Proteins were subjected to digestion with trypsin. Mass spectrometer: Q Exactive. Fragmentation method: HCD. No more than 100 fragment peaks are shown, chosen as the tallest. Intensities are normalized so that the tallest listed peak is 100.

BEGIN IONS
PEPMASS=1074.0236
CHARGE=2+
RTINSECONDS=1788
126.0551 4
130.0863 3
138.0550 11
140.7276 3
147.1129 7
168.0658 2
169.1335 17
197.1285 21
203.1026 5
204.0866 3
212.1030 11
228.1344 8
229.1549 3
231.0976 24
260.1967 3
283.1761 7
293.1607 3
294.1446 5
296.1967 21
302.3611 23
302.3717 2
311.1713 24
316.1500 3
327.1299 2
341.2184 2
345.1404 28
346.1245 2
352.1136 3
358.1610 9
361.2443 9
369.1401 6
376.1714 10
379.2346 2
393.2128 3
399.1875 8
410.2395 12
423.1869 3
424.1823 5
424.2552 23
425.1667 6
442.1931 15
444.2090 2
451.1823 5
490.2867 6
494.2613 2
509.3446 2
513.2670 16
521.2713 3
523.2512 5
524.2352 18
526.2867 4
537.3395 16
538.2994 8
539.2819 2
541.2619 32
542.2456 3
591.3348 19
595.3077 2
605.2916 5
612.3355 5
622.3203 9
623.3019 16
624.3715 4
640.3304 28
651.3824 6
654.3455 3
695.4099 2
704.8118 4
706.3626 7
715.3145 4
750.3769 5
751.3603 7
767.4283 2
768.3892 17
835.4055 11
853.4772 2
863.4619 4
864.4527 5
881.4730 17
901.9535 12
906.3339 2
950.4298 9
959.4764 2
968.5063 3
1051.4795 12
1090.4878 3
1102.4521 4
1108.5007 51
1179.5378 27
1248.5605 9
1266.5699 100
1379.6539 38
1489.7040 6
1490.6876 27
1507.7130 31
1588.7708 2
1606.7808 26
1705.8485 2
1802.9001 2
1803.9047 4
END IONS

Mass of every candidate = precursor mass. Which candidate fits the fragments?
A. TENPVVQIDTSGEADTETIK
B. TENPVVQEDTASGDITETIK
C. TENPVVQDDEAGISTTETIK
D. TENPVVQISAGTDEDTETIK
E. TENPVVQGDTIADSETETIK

It is D, TENPVVQISAGTDEDTETIK.

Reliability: 99%
Explained peaks: y1 147.1129, y2 260.1967, y3 361.2443, y4 490.2867, y5 591.3348, y6 706.3626, y7 835.4055, y8 950.4298, y9 1051.4795, y10 1108.5007, y11 1179.5378, y12 1266.5699, y13 1379.6539, y14 1507.7130, y15 1606.7808, y16 1705.8485, y17 1802.9001, y17^2+ 901.9535, b2 231.0976, b3 345.1404, b4 442.1931, b5 541.2619, b6 640.3304, b7 768.3892, b8 881.4730, b9 968.5063, y1-17 130.0863, y10-18 1090.4878, y12-18 1248.5605, y14-18 1489.7040, y14-17 1490.6876, y15-18 1588.7708, b3-18 327.1299, b4-18 424.1823, b4-17 425.1667, b5-18 523.2512, b5-17 524.2352, b6-18 622.3203, b6-17 623.3019, b7-18 750.3769, b7-17 751.3603, b8-18 863.4619, b8-17 864.4527, a2 203.1026, a5 513.2670, a6 612.3355, a8 853.4772, internal-PV-28 169.1335, internal-PV 197.1285, internal-NP 212.1030, internal-VQ 228.1344, internal-PVV 296.1967, internal-NPV 311.1713, internal-VQI 341.2184, internal-TDE 346.1245, internal-NPVV 410.2395, internal-PVVQ 424.2552, internal-PVVQI 537.3395, internal-PVVQIS 624.3715